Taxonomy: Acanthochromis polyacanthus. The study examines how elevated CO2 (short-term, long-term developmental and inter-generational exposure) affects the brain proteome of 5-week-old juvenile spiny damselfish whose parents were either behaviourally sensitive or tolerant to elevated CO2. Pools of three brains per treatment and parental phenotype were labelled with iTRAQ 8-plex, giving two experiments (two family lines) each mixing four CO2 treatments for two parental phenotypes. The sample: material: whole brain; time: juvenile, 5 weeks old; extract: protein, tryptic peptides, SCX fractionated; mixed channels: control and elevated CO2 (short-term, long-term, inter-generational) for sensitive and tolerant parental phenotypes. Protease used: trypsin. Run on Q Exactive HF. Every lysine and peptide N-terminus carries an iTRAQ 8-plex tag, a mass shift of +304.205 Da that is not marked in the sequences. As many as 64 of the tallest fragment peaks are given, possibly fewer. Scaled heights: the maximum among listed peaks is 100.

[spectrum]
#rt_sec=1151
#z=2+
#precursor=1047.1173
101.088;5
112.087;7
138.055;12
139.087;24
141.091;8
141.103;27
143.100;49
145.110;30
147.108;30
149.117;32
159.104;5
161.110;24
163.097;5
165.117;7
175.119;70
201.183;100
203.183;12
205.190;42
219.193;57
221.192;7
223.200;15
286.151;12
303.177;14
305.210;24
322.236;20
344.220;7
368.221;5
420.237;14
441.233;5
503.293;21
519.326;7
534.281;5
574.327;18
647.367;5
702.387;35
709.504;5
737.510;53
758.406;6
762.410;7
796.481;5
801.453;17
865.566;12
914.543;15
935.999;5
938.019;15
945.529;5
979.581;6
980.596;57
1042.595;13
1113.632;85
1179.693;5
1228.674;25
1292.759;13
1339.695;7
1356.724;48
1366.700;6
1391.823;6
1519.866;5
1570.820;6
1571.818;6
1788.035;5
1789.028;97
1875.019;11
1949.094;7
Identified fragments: {"175.119": "y1 +R", "303.177": "y2 +Q", "503.293": "y4 +SI", "574.327": "y5 +A", "702.387": "y6 +Q", "801.453": "y7 +V", "914.543": "y8 +L", "1042.595": "y9 +Q", "1113.632": "y10 +A", "1228.674": "y11 +D", "1356.724": "y12 +Q", "737.510": "b1 +K", "865.566": "b2 +Q", "980.596": "b3 +D", "1179.693": "b5 +AQ", "1292.759": "b6 +L", "1391.823": "b7 +V", "286.151": "y2-NH3", "1339.695": "y12-NH3", "709.504": "a1", "112.087": "imm R-NH3", "305.210": "intact tag"}
Proposed sequence: KQDAQLVQASIQR
P(correct): 0.99
Modifications: only the fixed ones | Monoisotopic mass: 2092.2214 Da | Cleavages seen: 11 of 12 | Organism: Acanthochromis polyacanthus | Precursor neutral mass: 2092.220 Da | Order taken from the database: S10-I11